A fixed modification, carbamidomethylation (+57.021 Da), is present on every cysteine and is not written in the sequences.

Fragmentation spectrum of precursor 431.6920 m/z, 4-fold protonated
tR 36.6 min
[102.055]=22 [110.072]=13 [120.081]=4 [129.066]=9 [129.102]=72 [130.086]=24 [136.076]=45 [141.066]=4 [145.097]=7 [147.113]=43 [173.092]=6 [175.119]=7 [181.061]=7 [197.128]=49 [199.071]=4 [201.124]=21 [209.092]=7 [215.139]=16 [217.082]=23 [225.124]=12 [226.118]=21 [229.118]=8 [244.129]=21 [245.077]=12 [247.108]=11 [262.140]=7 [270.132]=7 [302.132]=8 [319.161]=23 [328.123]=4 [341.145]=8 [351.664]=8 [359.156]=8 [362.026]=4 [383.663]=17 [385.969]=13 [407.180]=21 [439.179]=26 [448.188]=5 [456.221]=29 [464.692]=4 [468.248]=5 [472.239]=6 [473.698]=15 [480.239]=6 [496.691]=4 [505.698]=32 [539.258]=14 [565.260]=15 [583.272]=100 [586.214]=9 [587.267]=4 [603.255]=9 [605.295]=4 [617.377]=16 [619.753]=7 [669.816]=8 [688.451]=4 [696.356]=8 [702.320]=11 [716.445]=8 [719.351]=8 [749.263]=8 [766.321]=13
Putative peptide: ELDKDLDEYM[+15.9949]HGDK
ID confidence: 0.99
Also possible: none
Modified residues: oxidation on M10 | Monoisotopic mass: 1722.7407 Da | Share of listed intensity explained: 72% | Bond coverage: 9 of 13 | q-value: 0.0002 | Protein: Phosphorylated adapter RNA export protein (Phax, Q9JJT9) | Neutral mass: 1722.739 Da
Annotated peaks:
[102.055]=22 [a1] [110.072]=13 [immonium H] [120.081]=4 [?] [129.066]=9 [?] [129.102]=72 [y1-H2O] [130.086]=24 [y1-NH3] [136.076]=45 [immonium Y] [141.066]=4 [?] [145.097]=7 [?] [147.113]=43 [y1] [173.092]=6 [?] [175.119]=7 [?] [181.061]=7 [?] [197.128]=49 [?] [199.071]=4 [?] [201.124]=21 [internal LD-CO] [209.092]=7 [?] [215.139]=16 [a2] [217.082]=23 [internal DE-CO] [225.124]=12 [b2-H2O] [226.118]=21 [?] [229.118]=8 [internal LD] [244.129]=21 [y2-H2O] [245.077]=12 [internal DE] [247.108]=11 [?] [262.140]=7 [y2] [270.132]=7 [y5-CH4SO²⁺] [302.132]=8 [y5²⁺] [319.161]=23 [y3] [328.123]=4 [?] [341.145]=8 [?] [351.664]=8 [y6-CH4SO²⁺] [359.156]=8 [internal DKD] [362.026]=4 [?] [383.663]=17 [y6²⁺] [385.969]=13 [?] [407.180]=21 [?] [439.179]=26 [y7-H2O²⁺] [448.188]=5 [y7²⁺] [456.221]=29 [y4] [464.692]=4 [?] [468.248]=5 [b4-H2O] [472.239]=6 [internal LDKD] [473.698]=15 [y8-CH4SO²⁺] [480.239]=6 [?] [496.691]=4 [y8-H2O²⁺] [505.698]=32 [y8²⁺] [539.258]=14 [y5-CH4SO] [565.260]=15 [?] [583.272]=100 [b5-H2O] [586.214]=9 [?] [587.267]=4 [?] [603.255]=9 [y5] [605.295]=4 [?] [617.377]=16 [?] [619.753]=7 [y10²⁺] [669.816]=8 [?] [688.451]=4 [?] [696.356]=8 [b6-H2O] [702.320]=11 [y6-CH4SO] [716.445]=8 [?] [719.351]=8 [?] [749.263]=8 [?] [766.321]=13 [y6]

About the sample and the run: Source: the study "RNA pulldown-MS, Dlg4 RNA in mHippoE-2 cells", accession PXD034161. Source organism: Mus musculus. The study seeks RNA-binding proteins that prefer m6A-modified RNA, using a biotinylated RNA bait from a known m6A site in the Dlg4 (PSD-95) mRNA 3'-UTR. Lysates of a mouse hippocampal cell line were pulled down with m6A-RNA, unmodified A-RNA or no RNA, and the eluates were compared by proteomics. Experimental condition: strain: mHippoE-2; material: hippocampal cell line lysate; extract: RNA pulldown, streptavidin-agarose, biotin elution. Proteins were cut into peptides with trypsin. Tandem mass spectra were obtained on Q Exactive HF.